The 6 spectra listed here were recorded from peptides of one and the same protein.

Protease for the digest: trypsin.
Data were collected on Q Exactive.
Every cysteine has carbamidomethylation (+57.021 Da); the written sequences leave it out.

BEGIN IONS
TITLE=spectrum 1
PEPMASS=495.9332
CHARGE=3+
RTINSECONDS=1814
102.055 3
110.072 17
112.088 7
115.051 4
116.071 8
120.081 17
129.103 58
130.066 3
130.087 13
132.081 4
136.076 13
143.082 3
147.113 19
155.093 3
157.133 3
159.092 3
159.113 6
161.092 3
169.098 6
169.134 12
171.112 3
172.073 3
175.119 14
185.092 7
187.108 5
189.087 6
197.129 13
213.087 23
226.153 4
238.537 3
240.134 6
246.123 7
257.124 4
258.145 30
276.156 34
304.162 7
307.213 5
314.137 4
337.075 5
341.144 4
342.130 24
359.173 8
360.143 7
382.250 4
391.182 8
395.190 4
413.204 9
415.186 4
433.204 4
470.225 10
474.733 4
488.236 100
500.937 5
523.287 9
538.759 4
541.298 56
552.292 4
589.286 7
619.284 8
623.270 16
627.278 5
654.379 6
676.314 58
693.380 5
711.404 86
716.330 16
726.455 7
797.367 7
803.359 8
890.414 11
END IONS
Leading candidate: KPVSELGVSTPDEK (high, 99%)
Marked peaks:
102.055 E immonium
129.103 y1-H2O
130.066 y2-NH3^2+
130.087 y1-NH3
147.113 y1
159.113 internal VS-CO
161.092 internal ST-CO
169.098 internal VS-H2O
169.134 internal PV-CO
171.112 internal LG
185.092 internal PD-CO
187.108 internal VS
189.087 internal ST
197.129 internal PV
213.087 internal PD
226.153 b2
258.145 y2-H2O
276.156 y2
307.213 b3-H2O
314.137 internal TPD
342.130 internal PDE
391.182 y3
413.204 internal PVSE
470.225 y4-H2O
488.236 y4
523.287 b5-H2O
541.298 b5
589.286 y5
654.379 b6
676.314 y6
711.404 b7

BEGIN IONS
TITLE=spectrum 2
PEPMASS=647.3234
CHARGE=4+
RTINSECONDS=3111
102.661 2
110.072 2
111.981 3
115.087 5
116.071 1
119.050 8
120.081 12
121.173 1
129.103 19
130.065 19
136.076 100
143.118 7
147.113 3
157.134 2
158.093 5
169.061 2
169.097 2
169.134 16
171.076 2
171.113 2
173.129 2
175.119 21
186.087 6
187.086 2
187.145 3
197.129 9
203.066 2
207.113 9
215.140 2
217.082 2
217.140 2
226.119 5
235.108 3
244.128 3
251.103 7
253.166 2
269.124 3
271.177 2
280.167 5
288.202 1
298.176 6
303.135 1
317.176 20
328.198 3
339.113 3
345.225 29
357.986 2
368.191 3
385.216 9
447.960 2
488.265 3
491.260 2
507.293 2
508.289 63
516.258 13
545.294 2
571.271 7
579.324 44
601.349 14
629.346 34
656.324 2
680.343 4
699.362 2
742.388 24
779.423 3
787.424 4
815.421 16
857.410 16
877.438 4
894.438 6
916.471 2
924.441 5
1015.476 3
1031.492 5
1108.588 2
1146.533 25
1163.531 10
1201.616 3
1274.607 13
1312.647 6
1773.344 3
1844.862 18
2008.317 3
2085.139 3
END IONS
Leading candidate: LRDMIWTDDKPVTSADYAYGIR (high, 99%)
Marked peaks:
136.076 Y immonium
143.118 internal GI-CO
158.093 y1-NH3
169.134 internal PV-CO
171.113 internal GI
175.119 y1
197.129 internal PV
207.113 internal YA-CO
217.082 internal TD
235.108 internal YA
244.128 internal DK
253.166 b2-NH3
271.177 y2-NH3
280.167 internal PVT-H2O
288.202 y2
298.176 internal PVT
328.198 y3-NH3
345.225 y3
368.191 b3-NH3
385.216 b3
488.265 a4
491.260 y4-NH3
508.289 y4
516.258 b4
571.271 internal PVTSAD
579.324 y5
601.349 a5
629.346 b5
742.388 y6
787.424 a6
815.421 b6
857.410 y7
877.438 y16-H2O^2+
916.471 b7
1015.476 y9
1031.492 b8
1146.533 b9
1274.607 b10
1312.647 y12
1844.862 b16

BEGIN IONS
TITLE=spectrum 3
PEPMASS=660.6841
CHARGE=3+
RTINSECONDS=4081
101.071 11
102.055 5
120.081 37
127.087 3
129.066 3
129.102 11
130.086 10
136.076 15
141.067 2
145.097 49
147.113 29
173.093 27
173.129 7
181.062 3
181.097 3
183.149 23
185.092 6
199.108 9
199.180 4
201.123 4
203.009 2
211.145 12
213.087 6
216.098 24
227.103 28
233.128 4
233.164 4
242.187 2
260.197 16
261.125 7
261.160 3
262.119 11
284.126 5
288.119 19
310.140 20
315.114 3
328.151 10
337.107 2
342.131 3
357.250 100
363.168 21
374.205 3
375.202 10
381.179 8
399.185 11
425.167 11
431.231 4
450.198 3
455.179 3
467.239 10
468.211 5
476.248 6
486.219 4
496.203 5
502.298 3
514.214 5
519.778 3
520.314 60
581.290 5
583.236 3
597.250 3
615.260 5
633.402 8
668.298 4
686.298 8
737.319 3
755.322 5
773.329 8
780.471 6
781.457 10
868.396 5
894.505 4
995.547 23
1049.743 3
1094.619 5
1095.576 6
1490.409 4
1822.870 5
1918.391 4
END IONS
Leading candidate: TADPETASLVTNFIYPLK (high, 99%)
Marked peaks:
102.055 E immonium
120.081 F immonium
129.102 y1-H2O
130.086 y1-NH3
136.076 Y immonium
145.097 a2
147.113 y1
173.093 b2
173.129 internal SL-CO
183.149 internal PL-CO
185.092 internal DP-CO
199.108 internal PE-CO
201.123 internal SL
211.145 internal PL
213.087 internal DP
216.098 internal TN
227.103 internal PE
233.128 internal YP-CO
233.164 internal FI-CO
242.187 y2-H2O
260.197 y2
261.125 internal YP
261.160 internal FI
262.119 internal NF
284.126 internal ADP
288.119 b3
310.140 internal PET-H2O
328.151 internal PET
342.131 internal DPE
357.250 y3
363.168 internal TNF
374.205 internal IYP
375.202 internal NFI
399.185 internal PETA
476.248 internal TNFI
486.219 a5
496.203 b5-H2O
502.298 y4-H2O
514.214 b5
520.314 y4
597.250 b6-H2O
615.260 b6
633.402 y5
668.298 b7-H2O
686.298 b7
755.322 b8-H2O
773.329 b8
780.471 y6
868.396 b9-H2O
894.505 y7
995.547 y8
1094.619 y9

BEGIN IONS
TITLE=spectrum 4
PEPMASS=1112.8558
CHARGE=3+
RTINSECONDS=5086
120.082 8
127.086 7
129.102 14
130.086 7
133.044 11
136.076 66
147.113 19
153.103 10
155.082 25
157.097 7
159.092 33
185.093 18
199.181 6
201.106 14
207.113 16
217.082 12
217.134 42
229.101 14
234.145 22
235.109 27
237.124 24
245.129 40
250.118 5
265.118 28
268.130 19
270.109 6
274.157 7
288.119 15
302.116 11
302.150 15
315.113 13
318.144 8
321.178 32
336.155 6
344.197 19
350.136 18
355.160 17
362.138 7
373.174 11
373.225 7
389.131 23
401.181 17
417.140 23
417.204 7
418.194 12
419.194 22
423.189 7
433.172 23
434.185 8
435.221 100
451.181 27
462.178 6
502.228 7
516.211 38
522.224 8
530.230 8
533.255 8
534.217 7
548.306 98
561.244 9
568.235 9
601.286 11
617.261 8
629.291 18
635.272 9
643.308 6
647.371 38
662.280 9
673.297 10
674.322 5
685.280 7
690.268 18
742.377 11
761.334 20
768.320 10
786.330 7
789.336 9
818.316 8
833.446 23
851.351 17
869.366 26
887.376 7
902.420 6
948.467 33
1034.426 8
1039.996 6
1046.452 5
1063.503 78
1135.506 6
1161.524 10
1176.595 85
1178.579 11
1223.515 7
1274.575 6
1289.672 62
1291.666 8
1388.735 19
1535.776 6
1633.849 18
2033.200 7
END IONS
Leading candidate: YADTYATTPSTSPMCGPFVLLDDWVINSSK (high, 99%)
Marked peaks:
120.082 F immonium
127.086 internal GP-CO
129.102 y1-H2O
130.086 y1-NH3
133.044 C(cam) immonium
136.076 Y immonium
147.113 y1
155.082 internal GP
157.097 internal PS-CO
159.092 W immonium
185.093 internal PS
201.106 internal PM-CO
207.113 a2
217.082 internal DT
217.134 internal PF-CO
229.101 internal PM
234.145 y2
235.109 b2
237.124 internal TY-CO
245.129 internal PF
265.118 internal TY
270.109 internal ADT-H2O
288.119 internal ADT
302.116 internal DW
302.150 internal GPF
315.113 internal CGP
318.144 internal TYA-H2O
321.178 y3
336.155 internal TYA
344.197 internal PFV
350.136 b3
373.174 internal PSTS
389.131 internal PMC
401.181 internal DWV
417.140 internal DDW
417.204 y4-H2O
418.194 y4-NH3
423.189 a4
433.172 b4-H2O
435.221 y4
451.181 b4
462.178 internal CGPF
516.211 internal DDWV
548.306 y5
647.371 y6
685.280 b6
768.320 b7-H2O
786.330 b7
833.446 y7
869.366 b8-H2O
887.376 b8
948.467 y8
1063.503 y9
1176.595 y10
1289.672 y11
1388.735 y12

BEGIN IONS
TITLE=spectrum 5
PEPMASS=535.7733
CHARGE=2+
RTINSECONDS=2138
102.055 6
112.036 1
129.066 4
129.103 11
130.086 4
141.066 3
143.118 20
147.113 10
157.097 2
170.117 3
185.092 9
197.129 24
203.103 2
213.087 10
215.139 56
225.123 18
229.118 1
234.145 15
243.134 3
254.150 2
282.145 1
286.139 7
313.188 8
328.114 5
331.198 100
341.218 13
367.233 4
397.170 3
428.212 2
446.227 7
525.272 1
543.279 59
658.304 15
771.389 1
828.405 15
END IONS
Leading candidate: ELGLDPDPSK (high, 99%)
Marked peaks:
102.055 a1
129.103 y1-H2O
130.086 y1-NH3
147.113 y1
157.097 internal PS-CO
185.092 internal PS
213.087 internal DP
215.139 a2
225.123 b2-H2O
229.118 internal LD
234.145 y2
243.134 b2
282.145 b3-H2O
286.139 internal GLD
313.188 y3-H2O
328.114 internal DPD
331.198 y3
397.170 internal PDPS
428.212 y4-H2O
446.227 y4
525.272 y5-H2O
543.279 y5
658.304 y6
771.389 y7
828.405 y8

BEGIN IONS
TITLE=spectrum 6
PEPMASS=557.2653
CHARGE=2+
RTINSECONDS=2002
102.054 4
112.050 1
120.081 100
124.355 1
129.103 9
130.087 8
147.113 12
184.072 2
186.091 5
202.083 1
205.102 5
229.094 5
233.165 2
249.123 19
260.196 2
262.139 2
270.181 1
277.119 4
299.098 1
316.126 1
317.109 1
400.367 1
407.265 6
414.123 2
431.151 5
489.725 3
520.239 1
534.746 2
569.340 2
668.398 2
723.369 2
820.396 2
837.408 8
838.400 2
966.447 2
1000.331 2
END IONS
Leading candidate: FENNSDFIK (high, 99%)
Marked peaks:
102.054 E immonium
120.081 F immonium
129.103 y1-H2O
130.087 y1-NH3
147.113 y1
184.072 internal NS-H2O
202.083 internal NS
229.094 internal NN
249.123 a2
260.196 y2
277.119 b2
299.098 internal NSD-H2O
316.126 internal NNS
317.109 internal NSD
407.265 y3
431.151 internal NNSD
723.369 y6
837.408 y7
966.447 y8

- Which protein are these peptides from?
  Oligopeptide ABC transporter substrate-bindingprotein (TPE_2092, S6A4N0, Treponema pedis).

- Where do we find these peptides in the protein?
  LRDMIWTDDKPVTSADYAYGIR (97-118), TADPETASLVTNFIYPLK (120-137), KPVSELGVSTPDEK (147-160), YADTYATTPSTSPMCGPFVLLDDWVINSSK (193-222), FENNSDFIK (275-283), ELGLDPDPSK (376-385).

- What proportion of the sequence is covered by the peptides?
  Coverage 19% (103/546 residues).